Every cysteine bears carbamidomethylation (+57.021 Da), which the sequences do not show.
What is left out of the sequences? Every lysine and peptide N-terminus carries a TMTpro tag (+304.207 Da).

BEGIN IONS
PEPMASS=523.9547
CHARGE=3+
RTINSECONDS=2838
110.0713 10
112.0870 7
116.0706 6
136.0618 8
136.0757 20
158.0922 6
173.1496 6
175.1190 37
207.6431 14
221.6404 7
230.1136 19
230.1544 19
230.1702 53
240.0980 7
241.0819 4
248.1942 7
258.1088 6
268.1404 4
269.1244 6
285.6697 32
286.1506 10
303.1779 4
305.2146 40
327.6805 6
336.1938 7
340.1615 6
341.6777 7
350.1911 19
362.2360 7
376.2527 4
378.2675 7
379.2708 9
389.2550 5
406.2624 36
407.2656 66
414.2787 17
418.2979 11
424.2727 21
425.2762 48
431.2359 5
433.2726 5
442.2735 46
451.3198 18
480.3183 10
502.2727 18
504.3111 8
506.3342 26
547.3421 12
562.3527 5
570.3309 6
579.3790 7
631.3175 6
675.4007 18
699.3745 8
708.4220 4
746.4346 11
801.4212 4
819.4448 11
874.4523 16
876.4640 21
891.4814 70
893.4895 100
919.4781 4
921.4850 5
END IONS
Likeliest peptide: HQEYEQK, 0.99
Bond coverage: 6 of 6 | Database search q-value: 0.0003 | From protein: CCR4-NOT transcription complex subunit 4 (CNOT4, O95628) | Location: 233-239 | Neutral mass: 1568.842 Da | Order taken from the database: none
Peaks accounted for: 110.07 [imm H], 136.08 [imm Y], 221.64 [b1++], 285.67 [b2++], 305.21 [whole tag], 341.68 [b3-NH3++], 350.19 [b3++], 414.28 [a1], 442.27 [b1], 451.32 [y1], 562.35 [y2-NH3], 570.33 [b2], 579.38 [y2], 699.37 [b3], 708.42 [y3]

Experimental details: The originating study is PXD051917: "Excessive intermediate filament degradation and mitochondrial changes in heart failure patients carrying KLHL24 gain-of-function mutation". The sample is from Homo sapiens. The protease here was trypsin. Instrument: Orbitrap Exploris 480; fragmentation: HCD.